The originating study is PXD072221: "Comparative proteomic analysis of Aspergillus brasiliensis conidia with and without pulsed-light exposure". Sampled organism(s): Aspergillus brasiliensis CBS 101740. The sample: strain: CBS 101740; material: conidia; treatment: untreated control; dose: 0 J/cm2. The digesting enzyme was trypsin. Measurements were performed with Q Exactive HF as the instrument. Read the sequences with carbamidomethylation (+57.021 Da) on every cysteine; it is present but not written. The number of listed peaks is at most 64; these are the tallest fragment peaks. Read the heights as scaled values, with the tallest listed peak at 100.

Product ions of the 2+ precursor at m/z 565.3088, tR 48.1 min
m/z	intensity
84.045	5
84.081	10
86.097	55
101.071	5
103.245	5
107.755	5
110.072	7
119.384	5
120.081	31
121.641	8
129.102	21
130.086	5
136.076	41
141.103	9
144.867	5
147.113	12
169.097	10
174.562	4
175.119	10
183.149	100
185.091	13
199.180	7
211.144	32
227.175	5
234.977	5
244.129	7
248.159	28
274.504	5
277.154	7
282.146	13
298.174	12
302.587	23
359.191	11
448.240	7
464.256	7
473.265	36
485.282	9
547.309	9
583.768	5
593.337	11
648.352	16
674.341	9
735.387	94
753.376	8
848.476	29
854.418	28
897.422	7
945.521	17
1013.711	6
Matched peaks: 147.11 -> y1 +K, 248.16 -> y2 +T, 448.24 -> y4 +AE, 547.31 -> y5 +V, 648.35 -> y6 +T, 735.39 -> y7 +S, 848.48 -> y8 +I, 945.52 -> y9 +P, 473.27 -> y9(2+), 185.09 -> b2 +(+42.01)-AA, 282.15 -> b3 +P, 129.10 -> y1-18, 130.09 -> y1-17, 359.19 -> y3-18, 464.26 -> b5-18, 141.10 -> AP-28 internal, 169.10 -> AP internal, 183.15 -> PI-28 internal, 211.14 -> PI internal, 298.17 -> PIS internal, 84.05 -> imm(E-18), 84.08 -> imm(K-17), 86.10 -> imm(L/I)
Interpretation: (+42.01)-AAPISTVAETK
ID confidence: 99%
Molecular formula: C49H84N12O18; Theoretical neutral mass: 1128.6027 Da; Precursor error: +0.3 ppm; Intensity explained: 68%; Bond coverage: 8 of 10; From protein: RuvB-like helicase (ASPBRDRAFT_193598, A0A1L9UTQ0); Protein positions: 2-12; Species: Aspergillus brasiliensis; Order not shown by the fragments: A1-A2, A8-E9